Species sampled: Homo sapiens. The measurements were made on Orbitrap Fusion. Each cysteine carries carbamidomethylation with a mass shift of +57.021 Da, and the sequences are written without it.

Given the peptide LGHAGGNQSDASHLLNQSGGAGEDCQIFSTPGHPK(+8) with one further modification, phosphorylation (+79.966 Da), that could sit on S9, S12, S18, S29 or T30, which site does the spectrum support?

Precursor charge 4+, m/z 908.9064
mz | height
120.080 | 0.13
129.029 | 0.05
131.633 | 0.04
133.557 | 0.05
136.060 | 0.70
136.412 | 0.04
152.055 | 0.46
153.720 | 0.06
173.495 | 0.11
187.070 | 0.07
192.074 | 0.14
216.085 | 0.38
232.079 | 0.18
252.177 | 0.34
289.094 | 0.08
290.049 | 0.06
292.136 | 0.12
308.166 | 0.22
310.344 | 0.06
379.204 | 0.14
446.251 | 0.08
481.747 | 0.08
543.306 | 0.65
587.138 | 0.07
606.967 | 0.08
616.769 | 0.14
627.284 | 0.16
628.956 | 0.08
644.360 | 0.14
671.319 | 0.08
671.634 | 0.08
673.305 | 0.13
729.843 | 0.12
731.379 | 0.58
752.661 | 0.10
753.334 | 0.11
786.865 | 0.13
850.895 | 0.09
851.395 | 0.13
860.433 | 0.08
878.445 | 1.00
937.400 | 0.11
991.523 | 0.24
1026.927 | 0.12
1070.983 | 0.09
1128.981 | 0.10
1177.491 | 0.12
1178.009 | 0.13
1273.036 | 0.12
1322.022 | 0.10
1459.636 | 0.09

When tested against b13^2 at 616.769, b14^2 at 673.305 and b16^2 at 786.865, the placement at S18 holds and the placement at S12 does not. The observation of b13^2 at 616.769, b14^2 at 673.305 and b16^2 at 786.865 is consistent with S18 and inconsistent with S9. The assignment to S18 agrees with y7 at 731.379, y8 at 878.445 and y9 at 991.523, while the assignment to S29 does not. Position of the modification: S18. Written out: LGHAGGNQSDASHLLNQS(ph)GGAGEDCQIFSTPGHPK(+8).

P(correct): 99%
Interpreted peaks: y2 at 252.177 | y4 at 446.251 | y5 at 543.306 | y6 at 644.360 | y7 at 731.379 | y8 at 878.445 | y9 at 991.523 | b3 at 308.166 | b4 at 379.204 | b10 at 937.400 | b13^2 at 616.769 | b14^2 at 673.305 | b15^2 at 729.843 | b16^2 at 786.865 | b17^2 at 850.895 | b21^2 at 1026.927 | b24^2 at 1177.491 | y8-H2O at 860.433 | y13-H2O^2 at 753.334 | b23-H3PO4^2 at 1070.983 | DA internal at 187.070 | CQ internal at 289.094 | PGH internal at 292.136 | Imm-F at 120.080 | b17^2 M+1 at 851.395 | b24^2 M+1 at 1178.009